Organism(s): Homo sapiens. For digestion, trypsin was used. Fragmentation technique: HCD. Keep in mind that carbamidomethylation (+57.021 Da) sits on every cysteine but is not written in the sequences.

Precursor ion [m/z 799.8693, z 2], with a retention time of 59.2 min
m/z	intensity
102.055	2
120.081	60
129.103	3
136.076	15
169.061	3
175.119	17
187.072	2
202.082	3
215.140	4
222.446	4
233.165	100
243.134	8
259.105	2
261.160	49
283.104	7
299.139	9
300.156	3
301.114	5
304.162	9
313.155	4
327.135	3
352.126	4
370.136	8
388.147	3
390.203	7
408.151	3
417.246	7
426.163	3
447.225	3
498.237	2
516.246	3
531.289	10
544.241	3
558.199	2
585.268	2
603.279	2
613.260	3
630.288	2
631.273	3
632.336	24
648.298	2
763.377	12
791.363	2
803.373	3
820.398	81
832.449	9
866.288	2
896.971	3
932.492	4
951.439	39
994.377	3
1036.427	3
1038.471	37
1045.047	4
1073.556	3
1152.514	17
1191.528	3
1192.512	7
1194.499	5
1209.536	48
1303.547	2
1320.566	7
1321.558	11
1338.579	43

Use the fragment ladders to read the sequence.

Precursor m/z 799.8693, charge 2+, neutral mass 1597.724 Da.

The y series goes from the C-terminus, and its starting value is water plus a proton (19.018):
y1 175.119: +156.101 = R
y2 304.162: +129.043 = E
y3 417.246: +113.084 = L/I
y4 531.289: +114.043 = N
y5 632.336: +101.047 = T
y6 763.377: +131.041 = M
y7 820.398: +57.021 = G
y8 951.439: +131.041 = M
y9 1038.471: +87.032 = S
y10 1152.514: +114.043 = N
y11 1209.536: +57.022 = G
y12 1338.579: +129.043 = E
Mass difference, last y ion to MH+: 260.15 = tentatively F + L/I, order unknown

b series from the N-terminal end, starting value H+ (1.007):
b2 261.160: +260.153 = tentatively F + L/I, order unknown
b3 390.203: +129.043 = E
b4 447.225: +57.022 = G
b6 648.298: +201.073 = tentatively N + S, order unknown

These singly charged ions give only part of the sequence: [gap 260.153]EGNSMGMTNLER. Read L as L or I.

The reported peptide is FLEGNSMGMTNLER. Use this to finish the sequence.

260.153 Da is FL, whose residues add up to 260.152.
The peptide's calculated mass is 1597.723 Da.

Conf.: near certain
Assignments:
102.055  immonium E
120.081  immonium F
169.061  int(EG-H2O)
175.119  y1+
187.072  int(EG)
202.082  int(NS)
215.140  int(LE-CO)
233.165  a2+
243.134  int(LE)
259.105  int(GNS)
261.160  b2+
283.104  int(EGN-H2O)
300.156  int(LEG)
301.114  int(EGN)
304.162  y2+
388.147  int(EGNS)
390.203  b3+
417.246  y3+
447.225  b4+
531.289  y4+
544.241  b5-NH3+
630.288  b6-H2O+
631.273  b6-NH3+
632.336  y5+
648.298  b6+
763.377  y6+
791.363  precursor-NH3++
803.373  y7-NH3+
820.398  y7+
951.439  y8+
1038.471  y9+
1152.514  y10+
1191.528  y11-H2O+
1192.512  y11-NH3+
1209.536  y11+
1320.566  y12-H2O+
1321.558  y12-NH3+
1338.579  y12+